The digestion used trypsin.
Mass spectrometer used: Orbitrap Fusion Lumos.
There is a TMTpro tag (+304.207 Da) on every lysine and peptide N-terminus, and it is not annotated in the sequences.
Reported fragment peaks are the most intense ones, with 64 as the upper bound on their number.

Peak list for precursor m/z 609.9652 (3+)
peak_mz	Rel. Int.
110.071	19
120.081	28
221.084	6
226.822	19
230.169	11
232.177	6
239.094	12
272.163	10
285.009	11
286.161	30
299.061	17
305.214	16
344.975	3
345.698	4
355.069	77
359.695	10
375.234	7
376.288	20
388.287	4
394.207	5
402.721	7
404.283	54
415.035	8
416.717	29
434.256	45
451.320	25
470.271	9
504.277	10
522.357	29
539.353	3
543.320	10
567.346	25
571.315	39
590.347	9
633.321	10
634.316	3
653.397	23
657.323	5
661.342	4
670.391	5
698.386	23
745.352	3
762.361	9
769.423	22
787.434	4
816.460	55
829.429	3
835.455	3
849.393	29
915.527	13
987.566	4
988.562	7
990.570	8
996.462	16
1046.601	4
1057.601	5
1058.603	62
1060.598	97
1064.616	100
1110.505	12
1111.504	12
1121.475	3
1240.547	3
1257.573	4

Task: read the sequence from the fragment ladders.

Precursor m/z = 609.9652, charge = 3+, neutral mass = 1826.874 Da.

Series: y; read from: C-terminus; start: water plus a proton (19.018):
y 375.234: +356.216 = a stretch that the mass alone does not identify
y 504.277: +129.043 = E
y 633.321: +129.044 = E
y 762.361: +129.040 = E
y 849.393: +87.032 = S
y 996.462: +147.069 = F
y 1110.505: +114.043 = N
y 1257.573: +147.068 = F
How far from the last y ion to MH+? 570.31 = possibly E + H, after taking off the terminal +304.21 (order not shown)

The b-ion series, read from the N-terminus, with a start of 1.007 (one proton):
b1 434.256: +433.249 = E with the terminal +304.21
b2 571.315: +137.059 = H

Putting the steps together: EHFNFSEEE(356.216 Da). This is not a full sequence.

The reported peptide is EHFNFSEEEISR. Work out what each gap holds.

The gap of 356.216 is ISR, calculated 356.217.
The peptide's calculated mass is 1826.876 Da.

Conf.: 0.99
Ions assigned: 375.234 y3, 504.277 y4, 633.321 y5, 762.361 y6, 849.393 y7, 996.462 y8, 1110.505 y9, 1257.573 y10, 434.256 b1, 571.315 b2, 286.161 b2^2, 359.695 b3^2, 416.717 b4^2, 1240.547 y10-NH3, 543.320 a2, 110.071 imm(H), 120.081 imm(F), 305.214 intact tag, 1111.504 y9 isotope